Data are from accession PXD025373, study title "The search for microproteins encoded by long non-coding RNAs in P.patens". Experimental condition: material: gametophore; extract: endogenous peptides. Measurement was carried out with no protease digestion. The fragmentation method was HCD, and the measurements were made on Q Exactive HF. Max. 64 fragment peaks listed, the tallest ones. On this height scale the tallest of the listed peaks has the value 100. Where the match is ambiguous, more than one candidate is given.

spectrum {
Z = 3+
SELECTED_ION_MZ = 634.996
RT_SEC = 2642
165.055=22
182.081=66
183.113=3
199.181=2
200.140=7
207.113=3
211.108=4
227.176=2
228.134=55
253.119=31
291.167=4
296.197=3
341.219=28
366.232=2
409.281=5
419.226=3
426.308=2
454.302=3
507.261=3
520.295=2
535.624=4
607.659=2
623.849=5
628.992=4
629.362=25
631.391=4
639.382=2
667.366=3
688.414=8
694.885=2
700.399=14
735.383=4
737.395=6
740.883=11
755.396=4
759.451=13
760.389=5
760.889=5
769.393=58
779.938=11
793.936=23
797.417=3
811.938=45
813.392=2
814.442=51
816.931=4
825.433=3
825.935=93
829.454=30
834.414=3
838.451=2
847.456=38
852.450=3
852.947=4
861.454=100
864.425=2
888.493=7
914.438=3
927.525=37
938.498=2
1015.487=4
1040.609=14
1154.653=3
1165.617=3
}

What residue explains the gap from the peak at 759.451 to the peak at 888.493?
The interval measures 129.042 and matches glutamate (E), residue mass 129.043.

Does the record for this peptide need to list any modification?
Yes, it bears oxidation on M13.

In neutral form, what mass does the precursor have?
From (m/z − 1.00728) × 3 we get 1901.966 Da.

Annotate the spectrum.
- y1 +Y, 182.081
- y2 +A, 253.119
- y7, 813.392
- y8 +T, 914.438
- y9 +T, 1015.487
- b5, 631.391
- b6 +G, 688.414
- b7 +A, 759.451
- b8 +E, 888.493
- b11^2 +TTR, 623.849
- b12^2 +S, 667.366
- b13^2 +M(+15.99), 740.883
- b14^2 +G, 769.393
- b15^2 +L, 825.935
- b16^2 +A, 861.454
- b14-18^2, 760.389
- b15-18^2, 816.931
- b16-18^2, 852.450
- b16-17^2, 852.947
- prec-18^3, 628.992
- b14-18^2 isotope, 760.889

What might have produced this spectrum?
{"VRVYLGAETTRSM(+15.99)GLAY": "confident"}

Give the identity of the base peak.
The signal at m/z 861.454 is annotated b16^2: the first 16 residues (VRVYLGAETTRSMGLA), charge 2+.